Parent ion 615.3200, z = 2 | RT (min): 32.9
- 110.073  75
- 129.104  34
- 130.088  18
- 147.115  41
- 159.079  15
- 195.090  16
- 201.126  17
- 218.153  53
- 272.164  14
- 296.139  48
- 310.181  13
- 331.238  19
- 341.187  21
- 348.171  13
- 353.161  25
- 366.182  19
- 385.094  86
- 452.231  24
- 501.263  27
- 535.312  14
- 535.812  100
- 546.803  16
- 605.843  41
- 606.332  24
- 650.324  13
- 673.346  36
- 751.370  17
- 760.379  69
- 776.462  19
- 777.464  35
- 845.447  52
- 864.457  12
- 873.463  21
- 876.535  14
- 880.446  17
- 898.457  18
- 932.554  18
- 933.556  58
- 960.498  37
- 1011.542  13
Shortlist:
1. EVHLTPNEYK, confident
Modified residues: none | Chemical formula: C55H84N14O18 | Residues whose order the peaks leave open: E1-V2, P6-E8
Ion assignments: immonium H at 110.07, y1-18 at 129.10, y1-17 at 130.09, y1 at 147.12, a2 at 201.13, y2 at 310.18, b3-18 at 348.17, b3 at 366.18, y8^2+ at 501.26, y5 at 650.32, y6 at 751.37, y7 at 864.46

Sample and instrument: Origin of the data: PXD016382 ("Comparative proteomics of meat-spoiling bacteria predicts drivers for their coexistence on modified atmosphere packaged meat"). Sample details: material: bacterial cells; medium: meat simulation medium; time: exponential growth phase. Proteolysis was carried out with trypsin. Instrument: Q Exactive HF-X (fragmentation by HCD).